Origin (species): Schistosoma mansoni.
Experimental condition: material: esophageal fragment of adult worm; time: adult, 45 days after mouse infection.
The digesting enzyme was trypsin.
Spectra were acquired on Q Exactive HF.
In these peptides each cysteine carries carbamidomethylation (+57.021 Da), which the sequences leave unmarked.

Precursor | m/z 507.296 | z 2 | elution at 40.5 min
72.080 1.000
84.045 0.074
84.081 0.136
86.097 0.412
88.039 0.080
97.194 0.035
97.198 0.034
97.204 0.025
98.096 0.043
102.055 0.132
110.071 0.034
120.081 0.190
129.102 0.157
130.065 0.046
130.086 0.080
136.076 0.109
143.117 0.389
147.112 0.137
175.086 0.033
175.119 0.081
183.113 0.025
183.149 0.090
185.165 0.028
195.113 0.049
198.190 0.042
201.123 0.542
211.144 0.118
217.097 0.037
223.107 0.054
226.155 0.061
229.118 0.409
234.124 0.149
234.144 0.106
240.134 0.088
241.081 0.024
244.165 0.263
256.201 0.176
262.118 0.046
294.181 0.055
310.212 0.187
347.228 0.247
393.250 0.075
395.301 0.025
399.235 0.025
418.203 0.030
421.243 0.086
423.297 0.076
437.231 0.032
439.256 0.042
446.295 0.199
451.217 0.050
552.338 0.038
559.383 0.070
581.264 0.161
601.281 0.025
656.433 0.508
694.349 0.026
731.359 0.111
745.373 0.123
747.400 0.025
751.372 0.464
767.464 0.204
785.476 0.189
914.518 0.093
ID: VEEPIVLSK
Probability: 99%
Alternatives: -
Mods: none | Chemical formula: C46H80N10O15 | Calculated monoisotopic mass: 1012.5805 Da | Bonds covered: 8 of 8 | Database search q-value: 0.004 | Neutral mass: 1012.577 Da | Order taken from the database: none
Assignments:
72.080 1.000 "V immonium"
84.045 0.074 "E-H2O immonium"
84.081 0.136 "K-NH3 immonium"
86.097 0.412 "L/I immonium"
88.039 0.080 "?"
97.194 0.035 "?"
97.198 0.034 "?"
97.204 0.025 "?"
98.096 0.043 "?"
102.055 0.132 "E immonium"
110.071 0.034 "?"
120.081 0.190 "?"
129.102 0.157 "y1-H2O"
130.065 0.046 "?"
130.086 0.080 "y1-NH3"
136.076 0.109 "?"
143.117 0.389 "?"
147.112 0.137 "y1"
175.086 0.033 "?"
175.119 0.081 "?"
183.113 0.025 "?"
183.149 0.090 "internal PI-CO"
185.165 0.028 "?"
195.113 0.049 "?"
198.190 0.042 "?"
201.123 0.542 "a2"
211.144 0.118 "internal PI"
217.097 0.037 "?"
223.107 0.054 "?"
226.155 0.061 "?"
229.118 0.409 "b2"
234.124 0.149 "?"
234.144 0.106 "y2"
240.134 0.088 "?"
241.081 0.024 "?"
244.165 0.263 "?"
256.201 0.176 "?"
262.118 0.046 "?"
294.181 0.055 "?"
310.212 0.187 "internal PIV"
347.228 0.247 "y3"
393.250 0.075 "?"
395.301 0.025 "?"
399.235 0.025 "?"
418.203 0.030 "?"
421.243 0.086 "?"
423.297 0.076 "internal PIVL"
437.231 0.032 "?"
439.256 0.042 "internal EPIV"
446.295 0.199 "y4"
451.217 0.050 "?"
552.338 0.038 "?"
559.383 0.070 "y5"
581.264 0.161 "?"
601.281 0.025 "?"
656.433 0.508 "y6"
694.349 0.026 "?"
731.359 0.111 "?"
745.373 0.123 "?"
747.400 0.025 "?"
751.372 0.464 "?"
767.464 0.204 "y7-H2O"
785.476 0.189 "y7"
914.518 0.093 "y8"